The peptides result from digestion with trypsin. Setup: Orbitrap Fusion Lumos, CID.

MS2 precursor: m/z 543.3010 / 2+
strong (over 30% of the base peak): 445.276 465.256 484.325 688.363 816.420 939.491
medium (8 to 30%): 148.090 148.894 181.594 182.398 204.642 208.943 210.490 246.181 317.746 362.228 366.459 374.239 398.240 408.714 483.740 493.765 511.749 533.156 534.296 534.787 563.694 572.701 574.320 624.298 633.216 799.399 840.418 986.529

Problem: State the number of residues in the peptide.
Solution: Residues: 10.

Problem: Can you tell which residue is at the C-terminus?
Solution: Lysine, written K.

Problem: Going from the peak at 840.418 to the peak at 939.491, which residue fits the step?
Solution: The residue matching the gap of 99.073 is valine (V), residue mass 99.068.

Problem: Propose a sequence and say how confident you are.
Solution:
1. VGLQNEAQVK, 0.99

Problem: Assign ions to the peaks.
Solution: y6 (688.363), y8++ (465.256), y7 (816.420), y4 (445.276), b9 (939.491), precursor-H2O++ (534.296), y9++ (493.765), y9 (986.529), b4 (398.240), precursor-NH3++ (534.787), y7++ (408.714), y5 (574.320), y7-NH3 (799.399), b8 (840.418), y3 (374.239), y2 (246.181), b6-NH3 (624.298)

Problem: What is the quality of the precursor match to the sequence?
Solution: The deviation from the calculated m/z of 543.3011 is -0.2 ppm.